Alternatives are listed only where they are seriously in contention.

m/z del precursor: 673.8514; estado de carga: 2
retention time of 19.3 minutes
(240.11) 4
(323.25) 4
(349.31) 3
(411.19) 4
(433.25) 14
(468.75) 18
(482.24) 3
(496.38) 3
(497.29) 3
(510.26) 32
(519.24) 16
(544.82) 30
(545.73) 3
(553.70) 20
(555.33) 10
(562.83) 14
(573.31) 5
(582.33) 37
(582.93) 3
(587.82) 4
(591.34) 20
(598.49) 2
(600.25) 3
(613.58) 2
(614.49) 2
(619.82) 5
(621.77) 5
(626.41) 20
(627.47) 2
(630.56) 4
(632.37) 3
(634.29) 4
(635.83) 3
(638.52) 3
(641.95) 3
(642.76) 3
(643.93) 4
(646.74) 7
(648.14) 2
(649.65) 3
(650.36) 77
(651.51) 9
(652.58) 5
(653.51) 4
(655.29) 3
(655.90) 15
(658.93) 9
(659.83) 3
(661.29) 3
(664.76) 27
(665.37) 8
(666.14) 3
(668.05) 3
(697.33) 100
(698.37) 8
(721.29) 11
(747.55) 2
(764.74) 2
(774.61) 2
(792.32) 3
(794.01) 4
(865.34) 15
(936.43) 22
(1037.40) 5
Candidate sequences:
- (+229.16)-TSHAAPAATSGF | 0.99
PTMs: a TMT 6/10/11-plex tag on the N-terminus
Calculated mass: 1345.6829 Da
Precursor mass error: +4.0 ppm
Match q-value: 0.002
Source protein: Peroxisomal multifunctional enzyme type 2 (Hsd17b4, P51660)
Termini: one end was not made by the enzyme
Residues whose order the peaks leave open: T1-H3, P6-A7
Annotation:
  411.19 y4
  433.25 b7^2
  468.75 b8^2
  482.24 y5
  519.24 b9^2
  555.33 b3
  562.83 b10^2
  591.34 b11^2
  626.41 b4
  627.47 b4+i
  632.37 y7-H2O
  650.36 y7
  651.51 y7+i
  664.76 precursor-H2O^2
  697.33 b5
  698.37 b5+i
  721.29 y8
  792.32 y9
  865.34 b7
  936.43 b8
  1037.40 b9

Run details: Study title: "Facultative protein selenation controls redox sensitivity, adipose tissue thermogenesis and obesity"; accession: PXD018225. Organism(s): Mus musculus. Peptides were generated by digestion with trypsin. MS2 spectra: CID, acquired on LTQ Orbitrap Velos. Fragment tolerance: 0.5 m/z.